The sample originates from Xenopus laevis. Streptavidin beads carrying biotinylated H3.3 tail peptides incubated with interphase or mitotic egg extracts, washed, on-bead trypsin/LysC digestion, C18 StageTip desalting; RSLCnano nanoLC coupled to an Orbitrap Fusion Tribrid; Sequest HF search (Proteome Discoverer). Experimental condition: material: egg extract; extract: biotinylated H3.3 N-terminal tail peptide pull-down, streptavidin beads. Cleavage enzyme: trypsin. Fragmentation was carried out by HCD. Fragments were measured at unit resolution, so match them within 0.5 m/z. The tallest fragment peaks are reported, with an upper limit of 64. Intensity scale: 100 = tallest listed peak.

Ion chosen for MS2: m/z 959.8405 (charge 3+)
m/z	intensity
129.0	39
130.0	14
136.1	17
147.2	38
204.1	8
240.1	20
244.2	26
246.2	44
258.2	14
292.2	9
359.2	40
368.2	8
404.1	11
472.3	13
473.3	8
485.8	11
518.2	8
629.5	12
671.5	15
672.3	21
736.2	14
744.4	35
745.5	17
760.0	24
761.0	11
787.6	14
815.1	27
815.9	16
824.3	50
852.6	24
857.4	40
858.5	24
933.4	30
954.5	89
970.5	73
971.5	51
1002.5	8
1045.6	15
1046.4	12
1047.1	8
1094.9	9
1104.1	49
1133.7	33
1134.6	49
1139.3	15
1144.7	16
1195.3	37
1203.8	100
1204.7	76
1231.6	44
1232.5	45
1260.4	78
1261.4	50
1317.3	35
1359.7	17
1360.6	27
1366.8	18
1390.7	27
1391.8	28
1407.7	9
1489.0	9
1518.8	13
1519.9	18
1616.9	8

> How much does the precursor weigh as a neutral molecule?
Mass (neutral) 2876.500 Da, computed as (m/z − 1.00728) × 3.

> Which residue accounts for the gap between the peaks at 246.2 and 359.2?
Subtraction gives 113.0, which matches the residue mass of leucine or isoleucine (L/I) (113.1).

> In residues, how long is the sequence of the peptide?
Residue count: 25.

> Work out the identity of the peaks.
y(1) +K 147.2
y(2) +V 246.2
y(3) +I 359.2
y(4) +I 472.3
y(6) +AE 672.3
y(9) +EED 1045.6
y(11) +GE 1231.6
y(12) +Q 1359.7
y(14) +EK 1616.9
y(16) 2+ +YQ 954.5
y(20) 2+ 1195.3
b(8) 857.4
b(9) +I 970.5
b(9) 2+ 485.8
b(10) +Y 1133.7
b(12) +QE 1390.7
b(13) +K 1518.8
b(13) 2+ 760.0
b(14) 2+ +Q 824.3
b(15) 2+ +G 852.6
b(20) 2+ 1139.3
b(21) 2+ +E 1203.8
b(22) 2+ +I 1260.4
y(1)-H2O 129.0
y(12)-H2O 2+ 671.5
b(14)-H2O 2+ 815.1
b(19) 3+ or y(13)-NH3 2+ 736.2
b(7) or y(13) 2+ 744.4
Y immonium 136.1
b(8) isotope 858.5
b(9) isotope 971.5
y(9) isotope 1046.4
b(12) isotope 1391.8

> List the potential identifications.
FGAVNRVIIYQEKQGEEEDAEIIVK
Reliability: high, 99%

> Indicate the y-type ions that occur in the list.
y1, y2, y3, y4, y6, y9, y11, y12, y14, y16 and y20.

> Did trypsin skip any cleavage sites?
2 left uncut: after R6 and K13.